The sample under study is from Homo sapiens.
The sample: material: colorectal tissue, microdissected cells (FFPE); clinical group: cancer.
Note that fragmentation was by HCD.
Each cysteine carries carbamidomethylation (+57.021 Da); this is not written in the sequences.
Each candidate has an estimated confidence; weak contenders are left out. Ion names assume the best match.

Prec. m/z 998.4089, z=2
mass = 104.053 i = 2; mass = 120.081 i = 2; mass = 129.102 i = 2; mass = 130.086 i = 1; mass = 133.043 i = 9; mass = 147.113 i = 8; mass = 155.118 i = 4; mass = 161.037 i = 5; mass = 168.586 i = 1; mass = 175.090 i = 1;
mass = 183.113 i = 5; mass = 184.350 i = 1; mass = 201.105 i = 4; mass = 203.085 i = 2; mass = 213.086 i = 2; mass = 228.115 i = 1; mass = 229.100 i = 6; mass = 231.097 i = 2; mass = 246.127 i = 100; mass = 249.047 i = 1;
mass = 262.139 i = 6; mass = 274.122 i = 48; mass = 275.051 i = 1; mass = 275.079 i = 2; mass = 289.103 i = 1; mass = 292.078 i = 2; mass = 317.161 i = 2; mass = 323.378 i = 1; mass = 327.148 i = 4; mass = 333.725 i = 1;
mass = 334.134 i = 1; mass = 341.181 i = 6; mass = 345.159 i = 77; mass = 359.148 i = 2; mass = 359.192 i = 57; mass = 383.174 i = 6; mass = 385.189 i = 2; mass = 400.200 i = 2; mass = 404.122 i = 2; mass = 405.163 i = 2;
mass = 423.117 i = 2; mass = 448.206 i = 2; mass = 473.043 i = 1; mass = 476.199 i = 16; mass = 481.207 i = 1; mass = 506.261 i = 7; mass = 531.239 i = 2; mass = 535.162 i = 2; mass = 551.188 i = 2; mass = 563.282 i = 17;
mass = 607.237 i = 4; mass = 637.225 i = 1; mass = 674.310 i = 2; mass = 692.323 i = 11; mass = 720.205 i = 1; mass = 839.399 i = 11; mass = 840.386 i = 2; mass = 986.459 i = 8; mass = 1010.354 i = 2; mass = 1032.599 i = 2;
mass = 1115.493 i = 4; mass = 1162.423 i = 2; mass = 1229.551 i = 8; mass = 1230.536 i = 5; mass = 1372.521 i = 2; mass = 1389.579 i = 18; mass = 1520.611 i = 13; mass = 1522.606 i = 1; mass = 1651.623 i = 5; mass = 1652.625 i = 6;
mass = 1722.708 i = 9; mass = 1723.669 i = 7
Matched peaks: 147.11 = y1 +K; 262.14 = y2 +D; 359.19 = y3 +P; 506.26 = y4 +F; 563.28 = y5 +G; 692.32 = y6 +E; 839.40 = y7 +F; 986.46 = y8 +F; 1115.49 = y9 +E; 1229.55 = y10 +N; 1389.58 = y11 +C; 1520.61 = y12 +M; 1722.71 = y14 +AM; 274.12 = b2 +CI; 345.16 = b3 +A; 476.20 = b4 +M; 607.24 = b5 +M; 1010.35 = b8 +CNE; 129.10 = y1-H2O; 130.09 = y1-NH3; 341.18 = y3-H2O; 674.31 = y6-H2O; 327.15 = b3-H2O; 133.04 = a1; 246.13 = a2; 317.16 = a3; 448.21 = a4; 175.09 = int. AM-CO; 203.09 = int. AM; 213.09 = int. PD; 275.08 = int. CN; 292.08 = int. MC; 404.12 = int. CNE; 423.12 = int. MMC; 481.21 = int. FFEG; 535.16 = int. MCNE; 551.19 = int. CNEF; 104.05 = Imm-M; 120.08 = Imm-F
Interpretation: CIAMMCNEFFEGFPDK
Certainty: firm
Bond coverage: 14 of 15